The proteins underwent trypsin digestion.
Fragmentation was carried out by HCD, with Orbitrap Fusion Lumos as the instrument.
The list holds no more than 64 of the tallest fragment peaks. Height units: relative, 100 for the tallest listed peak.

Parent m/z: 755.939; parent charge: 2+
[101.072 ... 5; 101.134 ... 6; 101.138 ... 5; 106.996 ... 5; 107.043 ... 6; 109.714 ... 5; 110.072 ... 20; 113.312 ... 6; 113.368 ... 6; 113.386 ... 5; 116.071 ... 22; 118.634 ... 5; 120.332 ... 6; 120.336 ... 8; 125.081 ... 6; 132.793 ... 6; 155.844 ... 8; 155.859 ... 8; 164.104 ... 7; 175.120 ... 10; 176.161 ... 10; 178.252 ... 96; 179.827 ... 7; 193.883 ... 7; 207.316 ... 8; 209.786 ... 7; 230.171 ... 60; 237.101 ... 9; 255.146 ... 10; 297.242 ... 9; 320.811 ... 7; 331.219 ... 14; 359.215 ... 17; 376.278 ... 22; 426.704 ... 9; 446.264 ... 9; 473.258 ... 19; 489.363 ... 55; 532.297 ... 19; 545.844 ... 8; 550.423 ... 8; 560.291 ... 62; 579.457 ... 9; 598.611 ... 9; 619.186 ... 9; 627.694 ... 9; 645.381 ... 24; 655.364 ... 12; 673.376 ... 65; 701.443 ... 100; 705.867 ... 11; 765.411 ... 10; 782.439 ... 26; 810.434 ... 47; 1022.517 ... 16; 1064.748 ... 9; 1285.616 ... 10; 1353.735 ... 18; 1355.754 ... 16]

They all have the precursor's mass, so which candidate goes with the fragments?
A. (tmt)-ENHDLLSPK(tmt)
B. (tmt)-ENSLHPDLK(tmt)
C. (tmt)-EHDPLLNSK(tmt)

B fits best. Match counts for b and y ions: 3 for A, 9 for B and 2 for C.

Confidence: near certain
What each peak is:
| m/z | ion |
|---|---|
| 110.072 | imm. H |
| 230.171 | whole tag |
| 331.219 | a1 |
| 359.215 | b1 |
| 376.278 | y1 |
| 473.258 | b2 |
| 489.363 | y2 |
| 532.297 | a3 |
| 560.291 | b3 |
| 645.381 | a4 |
| 655.364 | b4-H2O |
| 673.376 | b4 |
| 701.443 | y4 |
| 782.439 | a5 |
| 810.434 | b5 |
| 1022.517 | b7 |